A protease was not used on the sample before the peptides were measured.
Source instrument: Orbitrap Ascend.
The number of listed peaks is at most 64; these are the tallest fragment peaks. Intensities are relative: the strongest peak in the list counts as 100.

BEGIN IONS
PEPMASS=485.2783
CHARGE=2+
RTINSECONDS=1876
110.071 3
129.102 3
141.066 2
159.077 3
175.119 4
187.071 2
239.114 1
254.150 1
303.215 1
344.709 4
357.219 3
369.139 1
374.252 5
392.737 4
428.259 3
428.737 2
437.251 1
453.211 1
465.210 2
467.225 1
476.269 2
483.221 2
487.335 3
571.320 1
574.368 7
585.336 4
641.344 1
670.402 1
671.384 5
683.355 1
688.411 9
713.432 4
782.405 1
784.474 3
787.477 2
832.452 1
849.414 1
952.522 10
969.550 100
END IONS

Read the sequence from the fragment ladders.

From precursor m/z 485.2783 and charge 2+, the neutral mass comes to 968.542 Da.

y series, read from the C-terminus, beginning at water plus a proton (19.018):
y1 175.119: +156.101 = R
y2 303.215: +128.096 = K
y3 374.252: +71.037 = A
y4 487.335: +113.083 = L/I
y5 574.368: +87.033 = S
y6 688.411: +114.043 = N
y7 787.477: +99.066 = V
Last y ion to whole peptide (MH+): 182.07 = a gap that this step does not resolve

These steps get as far as [182.07]VNSLAKR, leaving the gaps open. L stands for leucine or isoleucine, which have the same mass.

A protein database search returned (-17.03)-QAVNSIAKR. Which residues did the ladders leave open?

182.07 Da is (-17.03)-QA, whose residues add up to 182.069.
The peptide's calculated mass is 968.540 Da.

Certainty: firm, 99%
Peak annotations: 175.119 -> y1+ +R, 303.215 -> y2+ +K, 374.252 -> y3+ +A, 487.335 -> y4+ +I, 574.368 -> y5+ +S, 688.411 -> y6+ +N, 344.709 -> y6++, 787.477 -> y7+ +V, 483.221 -> b5+, 670.402 -> y6-H2O+, 671.384 -> y6-NH3+, 465.210 -> b5-H2O+, 254.150 -> a3+, 476.269 -> precursor-H2O++, 969.550 -> precursor+